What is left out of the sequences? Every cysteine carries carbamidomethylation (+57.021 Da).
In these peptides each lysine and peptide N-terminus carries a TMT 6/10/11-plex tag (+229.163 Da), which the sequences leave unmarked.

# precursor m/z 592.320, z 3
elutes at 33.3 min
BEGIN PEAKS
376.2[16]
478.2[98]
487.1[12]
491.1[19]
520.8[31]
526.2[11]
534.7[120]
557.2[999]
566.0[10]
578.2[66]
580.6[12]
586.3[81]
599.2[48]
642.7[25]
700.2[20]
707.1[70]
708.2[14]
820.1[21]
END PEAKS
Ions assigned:
| m/z | ion |
|---|---|
| 478.2 | b6++ |
| 534.7 | b7++ |
| 578.2 | y3 |
| 586.3 | precursor-H2O+++ |
| 599.2 | b8++ |
| 642.7 | b9++ |
| 707.1 | y4 |
| 708.2 | y4 M+1 |
| 820.1 | y5 |
Matches: {"QHAFNQLESDK": 0.99}
Mods: only the fixed ones | Chemical formula: C72[13C]8H125N19[15N]2O24 | Calculated mass: 1773.9415 Da | Protein match: Polypeptide N-acetylgalactosaminyltransferase 16 (Galnt16, Q9JJ61) | Residues: 88-98 | Taxon: Mus musculus | Precursor neutral mass: 1773.938 Da

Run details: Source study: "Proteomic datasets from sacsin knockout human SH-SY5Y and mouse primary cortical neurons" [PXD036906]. Sample source (organism): Mus musculus. Cleaved with trypsin. Fragmented by CID. Expect fragment mass errors of up to 0.5 m/z.